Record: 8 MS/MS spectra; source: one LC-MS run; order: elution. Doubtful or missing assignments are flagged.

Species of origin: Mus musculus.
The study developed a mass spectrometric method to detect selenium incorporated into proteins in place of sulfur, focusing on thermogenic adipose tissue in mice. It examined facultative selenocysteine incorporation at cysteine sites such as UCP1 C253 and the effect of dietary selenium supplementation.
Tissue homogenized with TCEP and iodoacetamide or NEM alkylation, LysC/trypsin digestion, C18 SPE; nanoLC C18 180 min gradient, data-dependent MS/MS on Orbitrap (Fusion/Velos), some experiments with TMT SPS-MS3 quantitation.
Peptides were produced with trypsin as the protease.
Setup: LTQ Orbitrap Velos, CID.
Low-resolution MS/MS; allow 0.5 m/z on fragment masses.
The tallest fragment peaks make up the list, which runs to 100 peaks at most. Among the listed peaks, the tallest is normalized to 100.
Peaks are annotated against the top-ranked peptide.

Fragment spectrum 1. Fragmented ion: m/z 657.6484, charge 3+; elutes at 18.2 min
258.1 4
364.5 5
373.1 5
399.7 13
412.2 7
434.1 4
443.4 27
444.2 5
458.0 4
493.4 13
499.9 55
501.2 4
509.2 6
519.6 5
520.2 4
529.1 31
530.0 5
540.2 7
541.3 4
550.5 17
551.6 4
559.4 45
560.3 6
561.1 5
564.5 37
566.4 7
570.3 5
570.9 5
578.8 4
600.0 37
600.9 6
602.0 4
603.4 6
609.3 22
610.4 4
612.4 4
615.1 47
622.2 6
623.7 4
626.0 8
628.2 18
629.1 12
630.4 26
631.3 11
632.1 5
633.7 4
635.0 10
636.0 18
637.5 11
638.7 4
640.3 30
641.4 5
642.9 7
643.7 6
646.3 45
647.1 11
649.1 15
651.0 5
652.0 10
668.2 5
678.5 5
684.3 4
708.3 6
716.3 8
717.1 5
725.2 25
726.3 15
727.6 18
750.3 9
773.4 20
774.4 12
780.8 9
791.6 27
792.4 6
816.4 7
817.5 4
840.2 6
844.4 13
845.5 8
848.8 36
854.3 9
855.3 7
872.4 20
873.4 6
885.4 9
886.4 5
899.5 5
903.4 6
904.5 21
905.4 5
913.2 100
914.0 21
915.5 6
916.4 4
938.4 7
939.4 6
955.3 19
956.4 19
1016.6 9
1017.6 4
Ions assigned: 412.2 y3; 443.4 b8-H2O^2; 499.9 b9-H2O^2; 540.2 y4; 559.4 b10^2 or b4; 615.1 b11-H2O^2; 630.4 a5; 640.3 b5-H2O; 668.2 y5; 716.3 b13^2; 725.2 y6; 726.3 y6+i; 780.8 b14^2; 816.4 b7; 817.5 b7+i; 854.3 y7; 885.4 b8-H2O; 886.4 b8-H2O+i; 903.4 b8; 913.2 b16^2; 955.3 y8; 1016.6 b9; 1017.6 b9+i
Rank 1: (tmt)-GQGSVSASITEGQQNEQ with a sodium ion in place of a proton (+21.982 Da) (unlocalised)
Probability correct: 40%
Other contenders: anything else (60%)
Precursor neutral mass: 1969.923 Da

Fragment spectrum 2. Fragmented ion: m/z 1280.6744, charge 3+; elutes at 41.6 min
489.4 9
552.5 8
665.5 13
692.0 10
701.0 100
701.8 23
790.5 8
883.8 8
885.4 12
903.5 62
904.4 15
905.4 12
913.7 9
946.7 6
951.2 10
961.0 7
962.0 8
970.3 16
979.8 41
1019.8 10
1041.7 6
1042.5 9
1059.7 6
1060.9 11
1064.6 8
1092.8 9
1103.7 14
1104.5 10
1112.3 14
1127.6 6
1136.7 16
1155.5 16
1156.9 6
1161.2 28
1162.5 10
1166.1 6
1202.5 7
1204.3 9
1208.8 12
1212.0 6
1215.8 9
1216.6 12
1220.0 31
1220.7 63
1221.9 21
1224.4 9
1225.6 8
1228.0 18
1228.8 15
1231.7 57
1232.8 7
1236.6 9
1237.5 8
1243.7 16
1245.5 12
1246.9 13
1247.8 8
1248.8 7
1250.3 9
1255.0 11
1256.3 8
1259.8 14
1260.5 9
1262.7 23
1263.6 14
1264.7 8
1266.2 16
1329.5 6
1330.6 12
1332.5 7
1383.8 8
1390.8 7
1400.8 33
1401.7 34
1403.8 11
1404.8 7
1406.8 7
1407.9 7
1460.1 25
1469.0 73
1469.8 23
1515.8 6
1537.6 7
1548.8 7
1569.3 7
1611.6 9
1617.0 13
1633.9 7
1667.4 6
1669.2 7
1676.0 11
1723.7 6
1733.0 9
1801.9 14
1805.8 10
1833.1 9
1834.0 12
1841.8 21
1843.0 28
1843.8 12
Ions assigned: 489.4 y2; 552.5 y7^2; 665.5 y9^2; 701.0 y10^2; 903.5 y5 or b6; 913.7 b15^2; 951.2 y15^2; 961.0 b16-H2O^2; 970.3 b16^2; 979.8 y25^3; 1019.8 b17^2; 1041.7 b7-H2O; 1042.5 b7-NH3; 1059.7 b7; 1103.7 y7; 1112.3 b19^2; 1161.2 y30^3; 1162.5 b20^2; 1215.8 y8-NH3 or a9; 1220.0 b21^2; 1243.7 b9; 1250.3 y21^2; 1383.8 y10-NH3; 1390.8 y24^2; 1400.8 y10; 1401.7 y10+i; 1469.0 y25^2 or b26^2; 1515.8 y11; 1611.6 b28^2; 1617.0 y12; 1676.0 b29^2; 1801.9 y14
Rank 1: (tmt)-ETAEQDRPSPNNTVGLVGQTDAPEVTREELK(tmt) via the M+1 peak
Probability correct: 95%
Matched intensity: 43%; Precursor neutral mass: 3839.001 Da (M+1 peak)

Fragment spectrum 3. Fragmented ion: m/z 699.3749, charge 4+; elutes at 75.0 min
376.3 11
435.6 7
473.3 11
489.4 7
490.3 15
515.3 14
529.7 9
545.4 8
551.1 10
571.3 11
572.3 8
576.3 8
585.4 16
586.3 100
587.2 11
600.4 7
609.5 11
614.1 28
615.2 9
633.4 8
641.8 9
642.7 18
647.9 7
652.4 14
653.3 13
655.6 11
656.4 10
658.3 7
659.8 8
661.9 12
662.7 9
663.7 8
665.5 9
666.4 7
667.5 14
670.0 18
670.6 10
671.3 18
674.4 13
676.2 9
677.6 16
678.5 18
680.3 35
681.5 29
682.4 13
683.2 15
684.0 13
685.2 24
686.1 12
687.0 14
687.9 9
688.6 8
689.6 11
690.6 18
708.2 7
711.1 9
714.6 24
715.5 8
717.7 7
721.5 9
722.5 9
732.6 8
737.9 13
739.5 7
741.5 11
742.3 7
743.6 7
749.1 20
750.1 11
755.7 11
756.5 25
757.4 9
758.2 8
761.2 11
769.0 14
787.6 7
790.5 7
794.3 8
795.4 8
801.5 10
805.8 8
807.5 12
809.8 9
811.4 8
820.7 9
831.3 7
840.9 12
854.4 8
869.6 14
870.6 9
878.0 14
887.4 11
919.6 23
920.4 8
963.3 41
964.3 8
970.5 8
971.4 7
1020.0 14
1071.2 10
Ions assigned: 545.4 y4; 680.3 y17^3 or b17^3; 749.1 y13^2; 756.5 y6 or b6; 805.8 y14^2; 869.6 b7; 919.6 y15^2; 963.3 y16^2
Rank 1: (tmt)-AAAELALSC(nem)LPHAHALNPNEIQR via the M+1 peak
Probability correct: 40%
Other contenders: (tmt)-AAAELALSC(nem)LPHAHALNPN(deam)EIQR (10%); (tmt)-AAAELALSC(nem)LPHAHALN(deam)PNEIQR (5%); anything else (45%)
Either deamidation, or the instrument picked a heavier isotope.
Precursor neutral mass: 2793.470 Da (M+1 peak)

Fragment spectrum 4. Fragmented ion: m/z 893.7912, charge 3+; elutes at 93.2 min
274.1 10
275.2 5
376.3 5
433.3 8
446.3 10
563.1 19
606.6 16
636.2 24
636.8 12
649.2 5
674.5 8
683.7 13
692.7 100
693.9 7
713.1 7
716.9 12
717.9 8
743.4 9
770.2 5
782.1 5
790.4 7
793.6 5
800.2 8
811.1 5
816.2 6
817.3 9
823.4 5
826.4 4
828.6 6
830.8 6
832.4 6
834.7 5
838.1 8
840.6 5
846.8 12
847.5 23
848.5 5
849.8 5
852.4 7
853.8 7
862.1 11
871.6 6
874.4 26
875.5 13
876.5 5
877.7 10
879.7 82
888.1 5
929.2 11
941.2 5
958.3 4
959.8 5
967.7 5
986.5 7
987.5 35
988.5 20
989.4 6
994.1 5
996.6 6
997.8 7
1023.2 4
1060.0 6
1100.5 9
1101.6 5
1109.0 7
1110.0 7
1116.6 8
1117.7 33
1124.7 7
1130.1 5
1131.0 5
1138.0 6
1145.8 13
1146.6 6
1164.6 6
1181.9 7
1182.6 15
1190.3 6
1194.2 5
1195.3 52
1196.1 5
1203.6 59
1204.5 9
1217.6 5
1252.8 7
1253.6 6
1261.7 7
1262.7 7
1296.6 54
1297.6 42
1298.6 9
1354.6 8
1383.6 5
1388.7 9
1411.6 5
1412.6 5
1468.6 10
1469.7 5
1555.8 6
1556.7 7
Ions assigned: 274.1 y2; 446.3 y4; 563.1 b8^2; 606.6 b9^2; 692.7 b11^2; 743.4 b5; 790.4 b13^2; 823.4 y7; 846.8 y15^2; 847.5 b14^2; 874.4 b6; 875.5 b6+i; 929.2 b15^2; 986.5 y8; 987.5 b7; 988.5 b7+i; 1060.0 b17^2; 1100.5 y9; 1101.6 y9+i; 1117.7 b18^2; 1124.7 b8; 1182.6 y10-NH3; 1203.6 b20^2; 1296.6 y11; 1297.6 y11+i; 1383.6 b11; 1411.6 y12; 1412.6 y12+i; 1468.6 y13; 1469.7 y13+i; 1555.8 y14; 1556.7 y14+i
Rank 1: (tmt)-FVD(-h2o)GLMIHSGDPVNYYVDTAVR
Probability correct: 80%
Other contenders: anything else (20%)
Precursor neutral mass: 2678.352 Da

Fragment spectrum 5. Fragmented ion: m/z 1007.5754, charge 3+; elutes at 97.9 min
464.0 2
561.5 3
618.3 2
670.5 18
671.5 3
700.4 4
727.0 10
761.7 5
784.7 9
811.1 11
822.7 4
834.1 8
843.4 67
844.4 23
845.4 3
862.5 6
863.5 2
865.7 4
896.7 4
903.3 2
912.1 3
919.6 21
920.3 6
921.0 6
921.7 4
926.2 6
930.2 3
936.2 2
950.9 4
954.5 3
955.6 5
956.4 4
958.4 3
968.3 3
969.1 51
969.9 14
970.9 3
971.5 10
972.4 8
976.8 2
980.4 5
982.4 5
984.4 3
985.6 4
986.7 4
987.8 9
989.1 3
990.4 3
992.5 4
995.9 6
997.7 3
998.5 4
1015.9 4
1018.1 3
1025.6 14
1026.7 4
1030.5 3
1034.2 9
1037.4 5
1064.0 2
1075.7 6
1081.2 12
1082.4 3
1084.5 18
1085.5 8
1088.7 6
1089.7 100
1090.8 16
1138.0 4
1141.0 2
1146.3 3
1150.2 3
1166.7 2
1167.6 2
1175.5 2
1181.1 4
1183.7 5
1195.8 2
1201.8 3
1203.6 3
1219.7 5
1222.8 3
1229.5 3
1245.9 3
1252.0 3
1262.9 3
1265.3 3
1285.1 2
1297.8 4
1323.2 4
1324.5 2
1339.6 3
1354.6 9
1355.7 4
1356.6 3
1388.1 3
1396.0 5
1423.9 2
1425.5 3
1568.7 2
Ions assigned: 618.3 y6; 670.5 b8^2; 700.4 b2; 727.0 b9^2; 784.7 y16^2 or b10^2; 834.1 b11^2; 843.4 y9; 844.4 y9+i; 919.6 b13^2; 969.1 b14^2; 971.5 y10; 1025.6 b15^2; 1084.5 y11; 1085.5 y11+i; 1089.7 b16^2; 1183.7 y12; 1297.8 y13; 1354.6 y14; 1355.7 y14+i; 1568.7 y16
Rank 1: (tmt)-LK(tmt)PEQLGDIS(fo)VGNVLQPGAGAIMAR
Probability correct: 80%
Other contenders: anything else (20%)
Precursor neutral mass: 3019.704 Da

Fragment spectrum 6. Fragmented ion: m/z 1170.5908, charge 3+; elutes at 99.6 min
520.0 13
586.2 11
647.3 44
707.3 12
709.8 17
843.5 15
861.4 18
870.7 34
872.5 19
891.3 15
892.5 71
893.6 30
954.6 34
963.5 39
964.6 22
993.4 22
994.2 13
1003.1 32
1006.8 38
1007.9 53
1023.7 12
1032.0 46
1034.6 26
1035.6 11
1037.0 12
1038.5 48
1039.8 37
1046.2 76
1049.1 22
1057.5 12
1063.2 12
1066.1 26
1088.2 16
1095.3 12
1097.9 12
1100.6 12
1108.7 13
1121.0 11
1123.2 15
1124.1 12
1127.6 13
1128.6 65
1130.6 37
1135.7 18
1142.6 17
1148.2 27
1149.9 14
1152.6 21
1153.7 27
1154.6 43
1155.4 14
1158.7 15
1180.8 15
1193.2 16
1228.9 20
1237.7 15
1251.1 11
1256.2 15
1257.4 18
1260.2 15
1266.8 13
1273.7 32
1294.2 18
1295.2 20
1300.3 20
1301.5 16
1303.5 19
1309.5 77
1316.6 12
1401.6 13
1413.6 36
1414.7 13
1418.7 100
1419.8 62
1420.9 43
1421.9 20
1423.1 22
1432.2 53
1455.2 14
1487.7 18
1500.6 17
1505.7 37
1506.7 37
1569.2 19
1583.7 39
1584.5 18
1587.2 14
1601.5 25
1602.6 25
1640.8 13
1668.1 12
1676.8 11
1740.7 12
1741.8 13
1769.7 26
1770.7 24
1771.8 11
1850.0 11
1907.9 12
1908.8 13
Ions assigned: 647.3 b4; 709.8 y10^2; 870.7 y13^2; 891.3 b6; 892.5 y5; 893.6 y5+i; 954.6 y15^2; 963.5 y6; 964.6 y6+i; 993.4 b16-H2O^2; 1034.6 y7; 1035.6 y7+i; 1037.0 b17-H2O^2; 1038.5 b7; 1046.2 b17^2; 1135.7 y8; 1273.7 b21^2; 1309.5 y21^2 or b22^2; 1413.6 b10; 1414.7 b10+i; 1418.7 y10; 1419.8 y10+i; 1432.2 y23^2; 1500.6 b11; 1505.7 y11; 1506.7 y11+i; 1583.7 b12-H2O; 1584.5 b12-H2O+i; 1907.9 y15; 1908.8 y15+i
Rank 1: (tmt)-SNSEPFFMMISTPAPHSPWTAAPQYQK(tmt) via the M+1 peak
Probability correct: 99%
Matched intensity: 44%; Precursor neutral mass: 3508.751 Da (M+1 peak)

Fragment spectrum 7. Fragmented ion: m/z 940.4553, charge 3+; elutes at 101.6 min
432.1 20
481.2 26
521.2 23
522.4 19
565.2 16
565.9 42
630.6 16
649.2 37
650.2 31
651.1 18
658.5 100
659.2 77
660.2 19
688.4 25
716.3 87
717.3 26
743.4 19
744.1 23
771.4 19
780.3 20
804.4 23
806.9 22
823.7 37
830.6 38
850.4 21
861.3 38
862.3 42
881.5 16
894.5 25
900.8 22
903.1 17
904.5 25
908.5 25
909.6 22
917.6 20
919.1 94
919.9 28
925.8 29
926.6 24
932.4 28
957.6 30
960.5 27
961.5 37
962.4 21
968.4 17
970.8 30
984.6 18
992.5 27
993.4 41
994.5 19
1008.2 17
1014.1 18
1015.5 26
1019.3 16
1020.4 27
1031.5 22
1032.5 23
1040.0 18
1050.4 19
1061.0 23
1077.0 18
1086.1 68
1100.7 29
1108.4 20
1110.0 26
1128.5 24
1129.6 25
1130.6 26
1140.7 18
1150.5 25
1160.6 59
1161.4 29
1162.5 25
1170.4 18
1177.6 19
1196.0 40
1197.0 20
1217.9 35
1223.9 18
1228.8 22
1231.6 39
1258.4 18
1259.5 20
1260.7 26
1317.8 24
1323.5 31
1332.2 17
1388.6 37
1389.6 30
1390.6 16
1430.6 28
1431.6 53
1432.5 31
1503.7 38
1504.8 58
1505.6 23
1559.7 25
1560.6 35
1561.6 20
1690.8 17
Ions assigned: 521.2 b2; 565.2 y8^2; 649.2 y5; 658.5 y10^2; 716.3 y11^2; 743.4 b11-H2O^2; 780.3 y12^2; 804.4 b4; 861.3 b5; 894.5 y14^2; 932.4 a6; 960.5 b6; 992.5 y7; 1008.2 y17^2; 1031.5 b7; 1129.6 y8; 1160.6 b8; 1258.4 y9; 1259.5 b9; 1388.6 b10; 1389.6 b10+i; 1430.6 y11; 1503.7 b11; 1559.7 y12; 1560.6 b12; 1561.6 b12+i
Rank 1: (tmt)-QYPWGVAEVEN(deam)GEHC(nem)DFTILR via the M+1 peak
Probability correct: 90%
Matched intensity: 29%; Precursor neutral mass: 2818.344 Da (M+1 peak)

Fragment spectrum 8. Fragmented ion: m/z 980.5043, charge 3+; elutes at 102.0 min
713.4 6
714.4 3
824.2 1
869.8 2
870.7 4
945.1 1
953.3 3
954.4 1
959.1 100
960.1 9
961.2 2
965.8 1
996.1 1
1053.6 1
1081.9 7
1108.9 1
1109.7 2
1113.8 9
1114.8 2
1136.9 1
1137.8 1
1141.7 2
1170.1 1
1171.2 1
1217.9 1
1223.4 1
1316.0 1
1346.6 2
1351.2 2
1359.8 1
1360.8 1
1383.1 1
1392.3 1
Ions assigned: 713.4 y7; 714.4 y7+i; 1113.8 b16^2
Rank 1: (tmt)-SLC(nem)PETWPM(ox)WAGRPQDGVAVLVR via the M+1 peak
Probability correct: 35%
Other contenders: anything else (65%)
Precursor neutral mass: 2938.491 Da (M+1 peak)